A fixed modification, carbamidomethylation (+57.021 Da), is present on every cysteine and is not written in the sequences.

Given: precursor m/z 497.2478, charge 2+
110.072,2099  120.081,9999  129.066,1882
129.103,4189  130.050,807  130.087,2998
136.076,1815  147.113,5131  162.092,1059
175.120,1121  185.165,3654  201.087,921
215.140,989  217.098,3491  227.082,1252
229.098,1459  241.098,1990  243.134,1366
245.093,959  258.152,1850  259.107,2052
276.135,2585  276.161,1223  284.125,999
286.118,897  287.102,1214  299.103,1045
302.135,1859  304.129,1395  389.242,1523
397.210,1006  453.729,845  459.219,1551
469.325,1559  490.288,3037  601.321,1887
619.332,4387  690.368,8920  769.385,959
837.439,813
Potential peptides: {"[Acetyl]-NFAETLEK": "favoured, 75%"}
Peaks accounted for: 120.081 [F immonium], 690.368 [y6], 147.113 [y1], 619.332 [y5], 129.103 [y1-H2O], 490.288 [y4], 130.087 [y1-NH3], 276.135 [a2], 601.321 [y5-H2O], 129.066 [a1], 302.135 [int(AET)], 389.242 [y3], 304.129 [b2], 243.134 [int(LE)], 287.102 [b2-NH3], 284.125 [int(AET-H2O)], 215.140 [int(TL)], 201.087 [int(AE)], 286.118 [b2-H2O], 837.439 [y7]

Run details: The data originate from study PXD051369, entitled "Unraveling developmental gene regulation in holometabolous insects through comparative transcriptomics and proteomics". The sample was obtained from Bombyx mori. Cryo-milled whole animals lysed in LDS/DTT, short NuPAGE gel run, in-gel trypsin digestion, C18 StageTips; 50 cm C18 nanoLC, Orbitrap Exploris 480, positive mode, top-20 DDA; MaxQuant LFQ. Recorded for this sample: material: whole animal; time: pupa, day 3 post-pupation; stage: pupa. The proteins had been digested by trypsin. Spectra from Orbitrap Exploris 480, fragmentation method HCD.